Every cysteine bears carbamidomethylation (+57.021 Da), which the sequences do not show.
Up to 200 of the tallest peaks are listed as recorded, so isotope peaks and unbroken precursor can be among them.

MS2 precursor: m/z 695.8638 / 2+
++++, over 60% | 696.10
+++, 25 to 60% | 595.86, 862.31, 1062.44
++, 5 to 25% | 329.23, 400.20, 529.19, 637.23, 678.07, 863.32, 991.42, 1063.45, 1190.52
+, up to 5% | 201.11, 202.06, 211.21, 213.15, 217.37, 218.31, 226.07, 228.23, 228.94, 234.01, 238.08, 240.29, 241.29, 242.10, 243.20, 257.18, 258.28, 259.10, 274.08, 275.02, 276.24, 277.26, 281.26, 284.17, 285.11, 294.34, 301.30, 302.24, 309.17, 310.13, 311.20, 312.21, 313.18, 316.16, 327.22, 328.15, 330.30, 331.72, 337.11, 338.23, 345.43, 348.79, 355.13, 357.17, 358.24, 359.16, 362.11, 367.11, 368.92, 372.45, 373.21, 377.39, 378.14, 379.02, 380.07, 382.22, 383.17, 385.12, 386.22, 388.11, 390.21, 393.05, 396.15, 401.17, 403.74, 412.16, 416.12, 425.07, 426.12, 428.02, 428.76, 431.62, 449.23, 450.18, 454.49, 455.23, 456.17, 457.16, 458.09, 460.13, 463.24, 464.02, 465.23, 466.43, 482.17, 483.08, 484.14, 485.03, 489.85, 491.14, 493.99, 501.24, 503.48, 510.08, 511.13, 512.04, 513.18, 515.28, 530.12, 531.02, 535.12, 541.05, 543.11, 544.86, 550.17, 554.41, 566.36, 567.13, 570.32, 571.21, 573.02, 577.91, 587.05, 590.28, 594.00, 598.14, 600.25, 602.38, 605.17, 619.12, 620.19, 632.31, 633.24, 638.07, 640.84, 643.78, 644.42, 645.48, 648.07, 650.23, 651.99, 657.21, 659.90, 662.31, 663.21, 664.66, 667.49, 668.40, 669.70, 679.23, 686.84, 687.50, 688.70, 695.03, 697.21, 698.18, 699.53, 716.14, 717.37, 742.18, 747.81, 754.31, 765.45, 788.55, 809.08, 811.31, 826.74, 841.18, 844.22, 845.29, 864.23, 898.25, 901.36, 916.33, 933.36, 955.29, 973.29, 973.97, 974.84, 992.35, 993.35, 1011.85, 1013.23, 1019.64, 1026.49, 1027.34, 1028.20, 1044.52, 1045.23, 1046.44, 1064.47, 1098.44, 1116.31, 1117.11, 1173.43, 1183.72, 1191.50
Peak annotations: 862.31 y_8, 595.86 y_11^2, 1062.44 y_10, 863.32 y_8 isotope, 529.19 b_5, 329.23 b_3, 400.20 b_4, 1063.45 y_10 isotope, 991.42 y_9, 1190.52 y_11, 637.23 y_6, 645.48 y_12^2, 1191.50 y_11 isotope, 449.23 y_4, 530.12 b_5 isotope, 973.29 y_9-18, 992.35 y_9 isotope, 362.11 y_3, 550.17 y_5, 201.11 b_2, 511.13 b_5-18, 382.22 b_4-18, 501.24 a_5, 311.20 b_3-18, 275.02 y_2, 512.04 b_5-18 isotope, 638.07 y_6 isotope, 1044.52 y_10-18, 754.31 b_7, 401.17 b_4 isotope, 450.18 y_4 isotope
Call: TVKAEPQSTSSQK
Assignment confidence: almost certain
Modifications: none | Explained intensity: 49% | Cleavages seen: 10 of 12 | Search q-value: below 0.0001

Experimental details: Sample origin: Bacillus subtilis subsp. subtilis NCIB 3610 = ATCC 6051 = DSM 10. Sample conditions: strain: NCIB 3610; material: pellicle biofilm cells; time: 32 h. Digested with trypsin. The data were collected using HCD fragmentation. MS2 resolution: low (0.5 m/z tolerance).